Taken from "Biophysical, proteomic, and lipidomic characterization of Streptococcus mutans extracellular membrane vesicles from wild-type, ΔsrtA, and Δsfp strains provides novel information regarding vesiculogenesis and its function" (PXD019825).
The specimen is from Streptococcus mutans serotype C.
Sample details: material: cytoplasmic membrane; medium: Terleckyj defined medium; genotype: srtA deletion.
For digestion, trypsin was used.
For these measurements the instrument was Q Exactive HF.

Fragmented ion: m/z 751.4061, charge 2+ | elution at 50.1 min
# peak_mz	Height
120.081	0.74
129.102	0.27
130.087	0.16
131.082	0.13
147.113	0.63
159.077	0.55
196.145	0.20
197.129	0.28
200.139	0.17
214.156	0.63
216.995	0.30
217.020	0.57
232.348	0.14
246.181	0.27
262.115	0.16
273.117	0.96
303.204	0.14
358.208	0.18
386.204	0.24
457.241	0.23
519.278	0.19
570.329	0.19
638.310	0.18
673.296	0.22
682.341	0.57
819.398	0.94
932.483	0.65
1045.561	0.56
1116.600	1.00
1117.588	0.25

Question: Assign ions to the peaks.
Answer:
y1-H2O: 129.10
y1-NH3: 130.09
a2: 131.08
y1: 147.11
b2: 159.08
y2: 246.18
b3: 273.12
y3: 303.20
a4: 358.21
b4: 386.20
b5: 457.24
y5: 519.28
b6: 570.33
y6: 682.34
y7: 819.40
y8: 932.48
y9: 1045.56
y10: 1116.60

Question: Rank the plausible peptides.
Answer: SANIALIHYTDGVK, probability 99%

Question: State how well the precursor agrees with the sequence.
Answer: That is an error of +2.7 ppm, since the calculated m/z is 751.4041.